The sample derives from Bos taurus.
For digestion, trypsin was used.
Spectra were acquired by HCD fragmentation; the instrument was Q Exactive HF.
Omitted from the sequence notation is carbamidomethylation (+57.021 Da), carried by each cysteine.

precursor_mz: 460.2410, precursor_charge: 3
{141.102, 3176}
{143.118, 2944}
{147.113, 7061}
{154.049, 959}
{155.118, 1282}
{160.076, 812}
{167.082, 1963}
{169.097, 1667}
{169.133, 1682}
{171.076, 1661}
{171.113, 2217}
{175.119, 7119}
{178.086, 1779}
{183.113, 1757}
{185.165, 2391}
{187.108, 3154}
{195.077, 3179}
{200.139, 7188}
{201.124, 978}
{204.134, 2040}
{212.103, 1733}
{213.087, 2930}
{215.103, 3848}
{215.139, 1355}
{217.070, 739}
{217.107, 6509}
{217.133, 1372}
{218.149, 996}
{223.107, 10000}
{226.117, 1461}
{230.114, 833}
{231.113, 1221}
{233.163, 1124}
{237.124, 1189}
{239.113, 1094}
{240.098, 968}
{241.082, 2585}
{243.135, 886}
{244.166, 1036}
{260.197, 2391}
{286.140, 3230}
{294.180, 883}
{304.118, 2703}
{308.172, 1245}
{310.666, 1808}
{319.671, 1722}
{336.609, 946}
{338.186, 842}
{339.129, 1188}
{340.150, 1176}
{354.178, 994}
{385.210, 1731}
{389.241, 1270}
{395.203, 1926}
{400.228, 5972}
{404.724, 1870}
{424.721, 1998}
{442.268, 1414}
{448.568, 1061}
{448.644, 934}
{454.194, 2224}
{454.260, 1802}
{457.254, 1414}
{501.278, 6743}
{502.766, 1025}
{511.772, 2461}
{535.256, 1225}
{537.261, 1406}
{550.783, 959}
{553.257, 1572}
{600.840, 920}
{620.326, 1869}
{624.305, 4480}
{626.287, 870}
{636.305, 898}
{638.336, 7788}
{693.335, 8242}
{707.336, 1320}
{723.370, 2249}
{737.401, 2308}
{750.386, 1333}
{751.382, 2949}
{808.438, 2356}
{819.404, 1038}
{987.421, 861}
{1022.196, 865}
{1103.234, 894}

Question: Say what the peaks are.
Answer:
175.119	y1 +R
400.228	y3 +PQ
501.278	y4 +T
638.336	y5 +H
319.671	y5 2+
737.401	y6 +V
808.438	y7 +A
404.724	y7 2+
454.260	y8 2+ +V
511.772	y9 2+ +D
620.326	y5-H2O
310.666	y5-H2O 2+
502.766	y9-H2O 2+
240.098	b2-H2O
241.082	b2-NH3
340.150	b3-NH3
454.194	b4-H2O
553.257	b5-H2O
624.305	b6-H2O
723.370	b7-H2O
230.114	a2
286.140	int. DVA
308.172	int. AVH
385.210	int. VDVA

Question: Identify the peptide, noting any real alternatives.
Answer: QEVDVAVHTPQR
Confidence in the match: 0.99

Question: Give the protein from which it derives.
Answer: Laminin subunit alpha-5 (LAMA5, A0A3Q1MA79), residues 1117 to 1128.